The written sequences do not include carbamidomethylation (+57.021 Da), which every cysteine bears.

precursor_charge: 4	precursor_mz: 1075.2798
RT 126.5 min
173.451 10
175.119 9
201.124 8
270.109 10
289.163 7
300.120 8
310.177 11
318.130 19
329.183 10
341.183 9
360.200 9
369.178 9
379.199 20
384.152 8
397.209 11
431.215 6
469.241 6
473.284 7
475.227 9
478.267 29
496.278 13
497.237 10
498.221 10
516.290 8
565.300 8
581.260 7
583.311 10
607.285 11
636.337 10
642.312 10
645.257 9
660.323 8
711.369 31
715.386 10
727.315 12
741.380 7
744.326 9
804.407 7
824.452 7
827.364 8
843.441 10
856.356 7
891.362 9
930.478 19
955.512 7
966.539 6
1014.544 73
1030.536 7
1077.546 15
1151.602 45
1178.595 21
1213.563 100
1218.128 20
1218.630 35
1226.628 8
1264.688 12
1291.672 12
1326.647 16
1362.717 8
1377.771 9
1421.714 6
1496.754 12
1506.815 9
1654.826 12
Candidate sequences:
* TTDITGAVTLPDGVEM[Oxidation]VM[Oxidation]PGDNITMTVELIHPIAMEQGLR, 85%
PTMs: oxidation on M16 and oxidation on M18
Calculated monoisotopic mass: 4297.0990 Da
Intensity explained: 41%
Bonds covered: 12 of 39
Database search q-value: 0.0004
Source protein: Elongation factor Tu (tuf, Q8R603)
Measured neutral mass: 4297.090 Da
Fragment matches: 175.119 is y1, 270.109 is internal PDG, 300.120 is b3-H2O, 318.130 is b3, 329.183 is internal NIT, 369.178 is internal PDGV, 384.152 is internal PGDN, 431.215 is b4, 473.284 is y4, 475.227 is internal VEM[Oxidation]V, 497.237 is internal PGDNI, 498.221 is internal PDGVE, 642.312 is b7-H2O, 645.257 is internal PDGVEM[Oxidation], 660.323 is b7, 741.380 is b8-H2O, 804.407 is y7, 955.512 is b10-H2O, 1014.544 is y9, 1151.602 is y10, 1218.128 is y22 2+, 1218.630 is y22 2+ 13C, 1264.688 is y11, 1377.771 is y12, 1506.815 is y13

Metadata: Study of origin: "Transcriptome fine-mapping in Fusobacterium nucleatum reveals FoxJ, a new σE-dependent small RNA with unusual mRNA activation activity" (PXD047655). The sample was obtained from Fusobacterium nucleatum subsp. nucleatum ATCC 23726. Sample details: strain: ATCC 23726; material: cells; genome: NZ_CP028109.1. Enzyme used for proteolysis: trypsin. Fragment spectra were generated by HCD and measured on Orbitrap Fusion.